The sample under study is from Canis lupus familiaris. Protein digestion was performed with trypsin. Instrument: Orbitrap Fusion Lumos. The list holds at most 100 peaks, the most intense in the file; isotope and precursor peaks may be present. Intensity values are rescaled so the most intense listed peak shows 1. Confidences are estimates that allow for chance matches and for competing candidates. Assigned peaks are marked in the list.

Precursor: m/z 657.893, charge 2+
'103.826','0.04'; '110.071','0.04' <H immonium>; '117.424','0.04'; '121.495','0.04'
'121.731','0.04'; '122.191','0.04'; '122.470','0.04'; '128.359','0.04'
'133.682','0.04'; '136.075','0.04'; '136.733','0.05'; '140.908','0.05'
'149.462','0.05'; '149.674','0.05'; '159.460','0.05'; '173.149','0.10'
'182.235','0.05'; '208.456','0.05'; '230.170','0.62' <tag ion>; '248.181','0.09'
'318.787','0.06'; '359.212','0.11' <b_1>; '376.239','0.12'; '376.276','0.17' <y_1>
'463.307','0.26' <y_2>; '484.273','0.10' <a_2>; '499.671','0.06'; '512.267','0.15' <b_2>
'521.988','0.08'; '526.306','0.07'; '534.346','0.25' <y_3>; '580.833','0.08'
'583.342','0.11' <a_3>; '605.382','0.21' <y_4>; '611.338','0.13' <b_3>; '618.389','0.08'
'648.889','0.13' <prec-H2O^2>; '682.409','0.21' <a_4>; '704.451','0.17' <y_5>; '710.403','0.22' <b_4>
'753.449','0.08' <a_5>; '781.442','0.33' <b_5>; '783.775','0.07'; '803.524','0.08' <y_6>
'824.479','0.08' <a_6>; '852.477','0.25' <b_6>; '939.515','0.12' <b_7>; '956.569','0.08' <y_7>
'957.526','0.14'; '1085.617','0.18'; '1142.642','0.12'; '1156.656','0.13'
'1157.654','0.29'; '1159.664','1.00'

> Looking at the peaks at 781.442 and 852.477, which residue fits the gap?
The peaks are 71.035 apart, matching alanine (A) with residue mass 71.037.

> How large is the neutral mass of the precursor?
1313.771 Da, found by subtracting 1.00728 from the m/z and multiplying the difference by 2.

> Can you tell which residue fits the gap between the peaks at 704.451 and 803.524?
A residue mass of 99.068, that of valine (V), matches the observed gap of 99.073.

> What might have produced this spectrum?
1) (tmt)-EH(ox)VVAASK(tmt), probability 90%

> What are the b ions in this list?
b1, b2, b3, b4, b5, b6 and b7.